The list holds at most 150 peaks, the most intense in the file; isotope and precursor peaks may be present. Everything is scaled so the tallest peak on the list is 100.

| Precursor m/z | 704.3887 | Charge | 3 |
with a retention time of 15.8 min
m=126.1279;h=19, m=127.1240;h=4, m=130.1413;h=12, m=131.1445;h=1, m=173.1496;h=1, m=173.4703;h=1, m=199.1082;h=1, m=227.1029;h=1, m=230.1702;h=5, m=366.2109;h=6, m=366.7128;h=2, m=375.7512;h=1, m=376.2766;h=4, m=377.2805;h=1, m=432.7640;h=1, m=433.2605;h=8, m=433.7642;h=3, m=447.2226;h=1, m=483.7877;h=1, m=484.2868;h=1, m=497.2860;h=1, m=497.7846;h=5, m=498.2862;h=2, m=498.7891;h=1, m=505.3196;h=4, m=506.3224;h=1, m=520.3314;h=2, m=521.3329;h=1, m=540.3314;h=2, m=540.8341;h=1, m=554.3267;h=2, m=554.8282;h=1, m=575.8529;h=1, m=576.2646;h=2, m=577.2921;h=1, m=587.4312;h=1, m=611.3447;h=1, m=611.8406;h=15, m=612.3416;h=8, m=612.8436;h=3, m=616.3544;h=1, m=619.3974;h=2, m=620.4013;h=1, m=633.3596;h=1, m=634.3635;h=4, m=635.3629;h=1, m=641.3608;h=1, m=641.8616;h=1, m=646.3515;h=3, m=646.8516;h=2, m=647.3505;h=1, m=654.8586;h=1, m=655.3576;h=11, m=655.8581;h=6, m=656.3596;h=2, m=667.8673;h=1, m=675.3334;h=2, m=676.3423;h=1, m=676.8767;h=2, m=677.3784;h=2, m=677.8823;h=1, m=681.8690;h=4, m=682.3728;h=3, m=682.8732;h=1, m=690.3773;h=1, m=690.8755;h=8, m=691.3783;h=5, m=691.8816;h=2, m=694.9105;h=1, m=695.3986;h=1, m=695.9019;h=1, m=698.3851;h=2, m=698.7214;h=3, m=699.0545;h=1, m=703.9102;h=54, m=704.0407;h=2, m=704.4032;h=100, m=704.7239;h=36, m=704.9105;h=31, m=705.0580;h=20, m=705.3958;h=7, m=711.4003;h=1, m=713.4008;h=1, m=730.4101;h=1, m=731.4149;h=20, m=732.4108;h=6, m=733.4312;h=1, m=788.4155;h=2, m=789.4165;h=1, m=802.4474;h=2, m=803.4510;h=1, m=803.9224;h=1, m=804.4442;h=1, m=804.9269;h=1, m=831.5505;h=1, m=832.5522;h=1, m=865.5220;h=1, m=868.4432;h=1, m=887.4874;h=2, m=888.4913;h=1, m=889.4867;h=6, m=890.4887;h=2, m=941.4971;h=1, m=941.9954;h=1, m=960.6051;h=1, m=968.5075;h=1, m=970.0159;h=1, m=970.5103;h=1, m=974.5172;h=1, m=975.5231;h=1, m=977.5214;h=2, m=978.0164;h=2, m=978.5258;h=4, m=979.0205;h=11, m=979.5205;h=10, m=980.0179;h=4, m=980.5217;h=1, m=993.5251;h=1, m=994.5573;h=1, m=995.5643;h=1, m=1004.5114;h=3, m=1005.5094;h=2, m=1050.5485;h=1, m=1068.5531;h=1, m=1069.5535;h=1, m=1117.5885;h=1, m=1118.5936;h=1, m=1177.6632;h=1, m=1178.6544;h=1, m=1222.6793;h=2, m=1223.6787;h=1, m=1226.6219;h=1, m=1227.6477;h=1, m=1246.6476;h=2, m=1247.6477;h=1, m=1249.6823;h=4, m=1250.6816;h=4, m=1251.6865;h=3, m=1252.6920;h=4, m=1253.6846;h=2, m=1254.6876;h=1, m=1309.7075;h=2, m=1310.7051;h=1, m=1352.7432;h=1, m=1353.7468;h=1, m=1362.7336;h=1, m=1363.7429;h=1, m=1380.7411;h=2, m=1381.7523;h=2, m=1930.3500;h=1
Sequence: (tmt)-K(tmt)YDEIDSAPEEK(tmt) (prob. 99%)
Modifications: a TMT 6/10/11-plex tag on the N-terminus, a TMT 6/10/11-plex tag on K1 and a TMT 6/10/11-plex tag on K12 | Formula: C85[13C]12H154N17[15N]3O31 | Theoretical neutral mass: 2110.1403 Da | Explained intensity: 39% | Bonds covered: 11 of 11 | Protein match: Elongation factor Tu, chloroplastic (tufA, P17746) | Species: Chlamydomonas reinhardtii | Precursor neutral mass: 2110.144 Da
Fragment annotation:
ion	m/z
y1	376.2766
y2	505.3196
y3	634.3635
y4	731.4149
y4++	366.2109
y5	802.4474
y6	889.4867
y7	1004.5114
y8	1117.5885
y9	1246.6476
b1	587.4312
b2++	375.7512
b3	865.5220
b3++	433.2605
b4	994.5573
b4++	497.7846
b5++	554.3267
b6	1222.6793
b6++	611.8406
b7	1309.7075
b7++	655.3576
b8	1380.7411
b8++	690.8755
b10++	803.9224
b11++	868.4432
y3-H2O	616.3544
y4-H2O	713.4008
b7-H2O++	646.3515
b8-H2O	1362.7336
b8-H2O++	681.8690
a8	1352.7432
precursor-H2O+++	698.3851
precursor-NH3+++	698.7214
int(PE-CO)	199.1082
int(PE)	227.1029
whole tag	230.1702
reporter ion	126.1279
reporter ion	127.1240
reporter ion	130.1413
reporter ion	131.1445
y4++ 13C	366.7128
y1 13C	377.2805
b3++ 13C	433.7642
b4++ 13C	498.2862
b4++ 13C2	498.7891
y2 13C	506.3224
b5++ 13C	554.8282
b6++ 13C	612.3416
b6++ 13C2	612.8436
y3 13C	635.3629
b7-H2O++ 13C	646.8516
b7-H2O++ 13C2	647.3505
b7++ 13C	655.8581
b7++ 13C2	656.3596
b8-H2O++ 13C	682.3728
b8-H2O++ 13C2	682.8732
b8++ 13C	691.3783
b8++ 13C2	691.8816
precursor-NH3+++ 13C	699.0545
y5 13C	803.4510
y6 13C	890.4887
b4 13C	995.5643
y7 13C	1005.5094
y8 13C	1118.5936
b6 13C	1223.6787
y9 13C	1247.6477
b7 13C	1310.7051
a8 13C	1353.7468
b8-H2O 13C	1363.7429
b8 13C	1381.7523

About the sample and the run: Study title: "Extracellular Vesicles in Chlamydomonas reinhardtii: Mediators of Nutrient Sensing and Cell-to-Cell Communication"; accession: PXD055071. Source species: Chlamydomonas reinhardtii. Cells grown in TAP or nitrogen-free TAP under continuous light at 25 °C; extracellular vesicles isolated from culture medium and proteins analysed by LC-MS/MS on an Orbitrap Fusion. Recorded for this sample: material: extracellular vesicles from culture medium. The peptides result from digestion with trypsin. Setup: Orbitrap Fusion, HCD.